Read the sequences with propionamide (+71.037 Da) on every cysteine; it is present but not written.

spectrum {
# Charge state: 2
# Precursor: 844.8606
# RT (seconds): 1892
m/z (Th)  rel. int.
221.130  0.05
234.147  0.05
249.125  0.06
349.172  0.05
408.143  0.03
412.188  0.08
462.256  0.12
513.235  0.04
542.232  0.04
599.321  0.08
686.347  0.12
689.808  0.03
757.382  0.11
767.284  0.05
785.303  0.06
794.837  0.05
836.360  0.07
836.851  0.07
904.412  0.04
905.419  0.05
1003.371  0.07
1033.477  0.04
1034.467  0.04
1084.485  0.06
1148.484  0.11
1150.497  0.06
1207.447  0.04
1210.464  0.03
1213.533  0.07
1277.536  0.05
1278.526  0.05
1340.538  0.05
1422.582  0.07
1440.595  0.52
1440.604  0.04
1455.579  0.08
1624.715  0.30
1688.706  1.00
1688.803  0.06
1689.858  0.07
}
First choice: TFYEDEM(ox)ASHLDSK
Confidence: very strong, 99%
PTMs: oxidation on M7 | Monoisotopic mass: 1687.7036 Da | Precursor mass error: +1.8 ppm | Cleavages seen: 11 of 13 | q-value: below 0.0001 | Measured neutral mass: 1687.707 Da
Ion assignments: 234.147 (y2), 349.172 (y3), 462.256 (y4), 599.321 (y5), 686.347 (y6), 757.382 (y7), 904.412 (y8), 1033.477 (y9), 1148.484 (y10), 1277.536 (y11), 1440.595 (y12), 249.125 (b2), 412.188 (b3), 785.303 (b6), 1003.371 (b8), 1340.538 (b11), 1455.579 (b12), 1084.485 (y10-64), 1213.533 (y11-64), 1422.582 (y12-18), 767.284 (b6-18), 221.130 (a2), 836.360 (p-17^2), 1688.706 (p), 408.143 (internal-YED)

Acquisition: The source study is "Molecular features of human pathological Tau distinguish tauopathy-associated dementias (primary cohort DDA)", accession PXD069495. Organism of origin: Homo sapiens. Recorded for this sample: material: cerebral cortex; clinical group: chronic traumatic encephalopathy; extract: sarkosyl-insoluble fraction. enzyme=trypsin. Acquired on timsTOF Pro.